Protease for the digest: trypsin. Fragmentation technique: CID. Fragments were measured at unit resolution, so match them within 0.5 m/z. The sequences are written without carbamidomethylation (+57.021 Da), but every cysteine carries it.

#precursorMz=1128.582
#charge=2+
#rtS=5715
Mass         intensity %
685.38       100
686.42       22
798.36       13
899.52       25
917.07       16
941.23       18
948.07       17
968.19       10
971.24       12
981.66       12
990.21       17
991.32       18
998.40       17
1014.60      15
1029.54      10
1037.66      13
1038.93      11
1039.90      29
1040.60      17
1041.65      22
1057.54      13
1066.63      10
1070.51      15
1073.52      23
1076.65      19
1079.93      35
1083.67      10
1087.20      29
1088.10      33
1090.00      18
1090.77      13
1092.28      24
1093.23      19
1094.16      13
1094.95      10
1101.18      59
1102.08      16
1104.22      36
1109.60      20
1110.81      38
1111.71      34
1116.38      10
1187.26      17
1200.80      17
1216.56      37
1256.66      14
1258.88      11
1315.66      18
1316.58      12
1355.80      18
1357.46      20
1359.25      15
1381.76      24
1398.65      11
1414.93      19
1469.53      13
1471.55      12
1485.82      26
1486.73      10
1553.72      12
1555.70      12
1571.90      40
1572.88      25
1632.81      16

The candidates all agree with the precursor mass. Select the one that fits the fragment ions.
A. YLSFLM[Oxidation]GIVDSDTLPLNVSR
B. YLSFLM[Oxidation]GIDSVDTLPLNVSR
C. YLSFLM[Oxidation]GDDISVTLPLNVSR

YLSFLM[Oxidation]GIVDSDTLPLNVSR, choice A.

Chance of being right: 0.99
Marked peaks: 685.38 -> y6, 686.42 -> y6 isotope, 798.36 -> y7, 899.52 -> y8, 1014.60 -> y9, 1040.60 -> b9, 1216.56 -> y11, 1315.66 -> y12, 1316.58 -> y12 isotope, 1485.82 -> y14, 1486.73 -> y14 isotope, 1553.72 -> b14-H2O, 1571.90 -> b14, 1572.88 -> b14 isotope, 1632.81 -> y15